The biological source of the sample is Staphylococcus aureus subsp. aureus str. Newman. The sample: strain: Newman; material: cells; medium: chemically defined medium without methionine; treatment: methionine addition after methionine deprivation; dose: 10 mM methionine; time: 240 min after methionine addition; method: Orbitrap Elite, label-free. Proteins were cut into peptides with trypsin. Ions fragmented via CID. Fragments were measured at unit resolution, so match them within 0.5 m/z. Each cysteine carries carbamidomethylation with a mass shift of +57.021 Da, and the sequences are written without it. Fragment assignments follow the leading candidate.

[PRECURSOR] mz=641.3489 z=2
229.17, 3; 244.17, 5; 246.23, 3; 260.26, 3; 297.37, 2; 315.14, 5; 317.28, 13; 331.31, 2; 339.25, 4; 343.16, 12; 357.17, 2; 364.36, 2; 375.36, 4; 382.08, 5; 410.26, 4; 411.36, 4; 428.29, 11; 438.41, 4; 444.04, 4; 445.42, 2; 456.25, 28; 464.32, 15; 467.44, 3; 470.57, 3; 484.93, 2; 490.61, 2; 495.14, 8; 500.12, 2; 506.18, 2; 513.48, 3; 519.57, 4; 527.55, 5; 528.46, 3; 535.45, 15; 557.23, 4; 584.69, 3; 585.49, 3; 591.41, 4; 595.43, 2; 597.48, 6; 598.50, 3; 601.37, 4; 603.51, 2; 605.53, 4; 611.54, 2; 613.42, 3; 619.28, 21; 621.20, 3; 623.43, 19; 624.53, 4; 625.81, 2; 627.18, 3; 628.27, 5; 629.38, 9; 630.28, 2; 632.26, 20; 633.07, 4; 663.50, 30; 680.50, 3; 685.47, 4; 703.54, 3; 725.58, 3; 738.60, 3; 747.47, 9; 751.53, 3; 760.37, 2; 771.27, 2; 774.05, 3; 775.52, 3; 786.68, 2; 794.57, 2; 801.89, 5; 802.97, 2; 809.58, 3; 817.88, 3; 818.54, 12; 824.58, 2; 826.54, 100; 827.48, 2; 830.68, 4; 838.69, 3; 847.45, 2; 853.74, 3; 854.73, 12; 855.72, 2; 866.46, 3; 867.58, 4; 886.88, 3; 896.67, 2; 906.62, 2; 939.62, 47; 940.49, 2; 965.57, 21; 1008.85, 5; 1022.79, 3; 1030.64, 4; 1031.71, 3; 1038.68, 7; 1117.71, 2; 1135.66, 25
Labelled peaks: 260.26 y2 +LK; 317.28 y3 +G; 464.32 y4 +F; 535.45 y5 +A; 663.50 y6 +Q; 826.54 y7 +Y; 939.62 y8 +L; 1038.68 y9 +V; 244.17 b3 +GGE; 343.16 b4 +V; 456.25 b5 +L; 619.28 b6 +Y; 747.47 b7 +Q; 818.54 b8 +A; 965.57 b9 +F; 1135.66 b11 +GL; 438.41 b5-18; 601.37 b6-18; 1117.71 b11-18; 315.14 a4; 428.29 a5; 591.41 a6; 632.26 p-18(2+); 827.48 y7+i; 940.49 y8+i
Top candidate: GGEVLYQAFGLK
Confidence: confident
Molecular formula: C60H92N14O17
Species: Staphylococcus aureus